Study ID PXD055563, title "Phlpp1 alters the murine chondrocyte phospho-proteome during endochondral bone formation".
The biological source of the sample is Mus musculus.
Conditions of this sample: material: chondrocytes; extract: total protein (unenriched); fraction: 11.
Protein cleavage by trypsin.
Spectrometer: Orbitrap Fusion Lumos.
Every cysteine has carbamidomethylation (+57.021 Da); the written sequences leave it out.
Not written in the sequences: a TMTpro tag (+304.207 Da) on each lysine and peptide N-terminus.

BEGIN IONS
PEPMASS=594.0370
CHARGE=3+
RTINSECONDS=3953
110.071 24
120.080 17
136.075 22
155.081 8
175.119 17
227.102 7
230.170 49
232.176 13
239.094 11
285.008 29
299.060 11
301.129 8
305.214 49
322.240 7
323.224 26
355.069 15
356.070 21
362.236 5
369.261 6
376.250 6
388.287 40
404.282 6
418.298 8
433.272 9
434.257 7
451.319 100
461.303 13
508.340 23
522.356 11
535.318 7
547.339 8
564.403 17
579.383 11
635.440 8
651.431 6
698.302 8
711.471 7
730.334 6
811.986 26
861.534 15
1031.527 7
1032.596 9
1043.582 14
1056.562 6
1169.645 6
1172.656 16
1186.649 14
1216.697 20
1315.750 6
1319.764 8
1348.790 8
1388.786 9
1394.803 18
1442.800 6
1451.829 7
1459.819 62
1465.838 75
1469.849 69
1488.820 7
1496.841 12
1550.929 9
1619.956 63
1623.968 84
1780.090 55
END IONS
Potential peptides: {"KACTFIK": 0.90}
PTMs: only the fixed ones
Formula: C63[13C]21H141N13[15N]6O19S
Mass error: -0.4 ppm
Matched intensity: 23%
Backbone bonds with an ion: 4 of 6
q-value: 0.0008
Source protein: Dolichyl-diphosphooligosaccharide--protein glycosyltransferase subunit 2 (Rpn2, Q9DBG6)
Residues: 70-76
Organism: Mus musculus
Order not shown by the fragments: A2-T4
Ion assignments: 120.080: imm F; 305.214: whole tag; 369.261: b1 2+; 451.319: y1; 535.318: b4 2+; 564.403: y2; 711.471: y3; 1043.582: y6; 1216.697: b5; 1780.090: precursor